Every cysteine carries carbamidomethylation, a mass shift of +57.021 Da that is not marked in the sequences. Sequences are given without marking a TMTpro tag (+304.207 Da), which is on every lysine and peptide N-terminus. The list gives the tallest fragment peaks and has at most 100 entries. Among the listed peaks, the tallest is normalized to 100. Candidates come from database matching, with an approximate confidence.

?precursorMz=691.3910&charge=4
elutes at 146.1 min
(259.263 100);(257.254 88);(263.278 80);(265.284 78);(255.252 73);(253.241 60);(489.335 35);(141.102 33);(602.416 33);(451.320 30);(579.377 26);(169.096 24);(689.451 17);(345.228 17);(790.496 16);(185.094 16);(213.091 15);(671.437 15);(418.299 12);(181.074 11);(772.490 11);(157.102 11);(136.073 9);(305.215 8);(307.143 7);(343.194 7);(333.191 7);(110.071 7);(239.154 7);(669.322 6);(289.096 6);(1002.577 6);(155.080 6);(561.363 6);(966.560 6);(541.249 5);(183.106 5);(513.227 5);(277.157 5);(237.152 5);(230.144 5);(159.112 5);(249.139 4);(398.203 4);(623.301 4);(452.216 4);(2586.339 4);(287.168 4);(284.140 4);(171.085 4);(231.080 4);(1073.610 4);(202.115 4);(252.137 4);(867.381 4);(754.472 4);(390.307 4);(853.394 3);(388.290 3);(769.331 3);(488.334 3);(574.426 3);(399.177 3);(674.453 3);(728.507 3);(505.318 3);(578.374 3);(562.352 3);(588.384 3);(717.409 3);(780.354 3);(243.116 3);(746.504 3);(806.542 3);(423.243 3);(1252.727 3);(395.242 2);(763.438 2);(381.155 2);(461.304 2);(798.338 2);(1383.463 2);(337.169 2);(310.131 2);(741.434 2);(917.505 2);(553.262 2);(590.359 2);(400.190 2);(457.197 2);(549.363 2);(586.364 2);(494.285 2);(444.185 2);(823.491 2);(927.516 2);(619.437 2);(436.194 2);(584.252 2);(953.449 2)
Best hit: LAISTPDAPATQDGVESLLQK
Assignment confidence: strong
Other possibilities: none found
Modifications: only the fixed ones
Calculated mass: 2761.5359 Da
Backbone bonds with an ion: 9 of 20
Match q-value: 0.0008
Stretches of unproven order: P6-D7, P9-L19
Fragment ions:
305.215	whole tag
390.307	a1
418.299	b1
451.320	y1
489.335	b2
561.363	y2-H2O
562.352	y2-NH3
574.426	a3
579.377	y2
602.416	b3
671.437	b4-H2O
674.453	y3-H2O
689.451	b4
772.490	b5-H2O
790.496	b5
1002.577	b7
1073.610	b8

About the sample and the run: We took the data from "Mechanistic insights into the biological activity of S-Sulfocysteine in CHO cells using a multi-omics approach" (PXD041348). The sample material stems from Cricetulus griseus. Experimental condition: run type: fraction series; strain: CHO-K1 GS; material: cells; extract: tryptic peptides, high pH reversed-phase fraction; fraction: fraction 3. The proteins were cleaved with trypsin. Instrument | timsTOF Pro.